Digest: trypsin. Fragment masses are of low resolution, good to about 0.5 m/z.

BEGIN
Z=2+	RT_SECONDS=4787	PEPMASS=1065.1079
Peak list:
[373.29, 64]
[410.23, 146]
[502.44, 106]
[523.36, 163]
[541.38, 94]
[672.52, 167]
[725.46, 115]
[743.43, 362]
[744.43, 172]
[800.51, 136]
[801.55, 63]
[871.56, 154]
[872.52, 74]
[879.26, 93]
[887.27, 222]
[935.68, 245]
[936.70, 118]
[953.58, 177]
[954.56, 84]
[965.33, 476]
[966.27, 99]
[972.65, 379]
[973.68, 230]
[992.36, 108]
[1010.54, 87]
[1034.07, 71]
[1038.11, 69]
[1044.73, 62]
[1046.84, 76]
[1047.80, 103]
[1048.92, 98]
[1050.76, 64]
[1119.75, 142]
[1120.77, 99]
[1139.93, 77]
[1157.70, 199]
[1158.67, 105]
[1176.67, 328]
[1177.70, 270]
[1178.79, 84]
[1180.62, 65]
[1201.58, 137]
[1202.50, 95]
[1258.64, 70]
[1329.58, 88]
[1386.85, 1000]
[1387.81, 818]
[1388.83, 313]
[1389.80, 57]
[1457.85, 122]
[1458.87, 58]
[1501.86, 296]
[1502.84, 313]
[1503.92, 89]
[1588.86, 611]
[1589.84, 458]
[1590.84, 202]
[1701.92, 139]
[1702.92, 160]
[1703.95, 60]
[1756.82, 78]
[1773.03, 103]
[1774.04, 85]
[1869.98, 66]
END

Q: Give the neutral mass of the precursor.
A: The expression (m/z − 1.00728) × 2 evaluates to 2128.201 Da.

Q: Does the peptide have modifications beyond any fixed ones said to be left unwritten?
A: Nope.

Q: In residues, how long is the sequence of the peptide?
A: Number of residues: 21.

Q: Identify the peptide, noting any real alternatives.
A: TVGVAISDPLGFTAQGLEIIK
Estimated confidence: 90%
Not ruled out: none

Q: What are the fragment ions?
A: y13 (1386.85); y13 iso1 (1387.81); y15 (1588.86); y19^2 (965.33); y15 iso1 (1589.84); y9 (972.65); b8 (743.43); y11 (1176.67); y14 iso1 (1502.84); y14 (1501.86); y11 iso1 (1177.70); y9 iso1 (973.68); y17^2 (887.27); b12 (1157.70); b10 (953.58); b8 iso1 (744.43); y6 (672.52); b6-H2O (523.36); y16 iso1 (1702.92); y8 (871.56); b5-H2O (410.23); y10 (1119.75); y16 (1701.92); y7 (800.51); b15 (1457.85); b8-H2O (725.46); y4 (502.44); y17 (1773.03); y10 iso1 (1120.77); b6 (541.38); b11 (1010.54); y17 iso1 (1774.04); b10 iso1 (954.56); b18 (1756.82); y8 iso1 (872.52); b13 (1258.64); b19 (1869.98); y3 (373.29); y7 iso1 (801.55); b15 iso1 (1458.87)

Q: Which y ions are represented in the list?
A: y3, y4, y6, y7, y8, y9, y10, y11, y13, y14, y15, y16, y17 and y19.

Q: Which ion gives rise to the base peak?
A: Peak m/z 1386.85 -> y13: the last 13 residues (PLGFTAQGLEIIK), charge 1+.

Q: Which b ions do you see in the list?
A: b6, b8, b10, b11, b12, b13, b15, b18 and b19.